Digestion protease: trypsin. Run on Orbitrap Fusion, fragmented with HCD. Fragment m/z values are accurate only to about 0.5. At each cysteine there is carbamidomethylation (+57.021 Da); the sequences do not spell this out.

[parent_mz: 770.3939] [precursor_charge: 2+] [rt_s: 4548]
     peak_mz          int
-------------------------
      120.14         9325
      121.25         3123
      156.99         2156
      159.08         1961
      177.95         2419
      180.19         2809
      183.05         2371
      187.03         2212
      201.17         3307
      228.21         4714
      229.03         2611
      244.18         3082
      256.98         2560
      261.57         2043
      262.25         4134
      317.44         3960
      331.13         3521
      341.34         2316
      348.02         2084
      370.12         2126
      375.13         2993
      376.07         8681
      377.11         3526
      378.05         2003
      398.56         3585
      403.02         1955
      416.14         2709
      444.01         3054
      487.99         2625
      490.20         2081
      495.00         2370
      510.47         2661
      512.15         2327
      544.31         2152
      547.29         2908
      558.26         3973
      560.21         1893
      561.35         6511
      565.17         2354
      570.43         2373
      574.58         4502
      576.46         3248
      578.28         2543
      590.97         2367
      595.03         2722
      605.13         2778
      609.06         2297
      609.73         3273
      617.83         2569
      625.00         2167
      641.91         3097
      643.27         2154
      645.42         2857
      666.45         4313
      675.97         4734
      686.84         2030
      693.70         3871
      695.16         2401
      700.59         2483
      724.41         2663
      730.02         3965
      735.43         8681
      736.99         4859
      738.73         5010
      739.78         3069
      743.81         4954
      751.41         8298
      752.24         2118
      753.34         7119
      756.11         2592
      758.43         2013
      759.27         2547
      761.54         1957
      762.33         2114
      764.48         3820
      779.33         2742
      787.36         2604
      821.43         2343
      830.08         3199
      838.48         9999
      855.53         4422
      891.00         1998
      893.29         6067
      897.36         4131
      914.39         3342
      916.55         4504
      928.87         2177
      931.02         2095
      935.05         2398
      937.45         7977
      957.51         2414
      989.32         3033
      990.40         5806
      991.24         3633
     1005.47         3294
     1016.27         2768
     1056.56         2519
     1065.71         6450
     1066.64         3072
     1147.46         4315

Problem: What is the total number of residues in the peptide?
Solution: Its length is 13 residues.

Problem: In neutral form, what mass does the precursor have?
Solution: Applying (m/z − 1.00728) × 2 yields 1538.773 Da.

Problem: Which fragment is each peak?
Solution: immonium F 120.14; a2 201.17; y2 262.25; b3 376.07; y4 490.20; y5-NH3 544.31; y5 561.35; y6 724.41; precursor-H2O²⁺ 761.54; y7-NH3 821.43; y7 838.48; y8 937.45; y9 1065.71; y9 13C 1066.64

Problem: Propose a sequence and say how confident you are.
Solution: LDFVQVNYALDSR
Estimated probability: 0.99

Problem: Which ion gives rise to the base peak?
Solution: The peak at m/z 838.48 is assigned to y7, which represents the last 7 residues (NYALDSR), charge 1+.

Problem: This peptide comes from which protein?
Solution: Aldo/keto reductase (KEC54_21775, A0AAX3WBW0), residues 194 to 206; number of other genes with the same peptide: 2.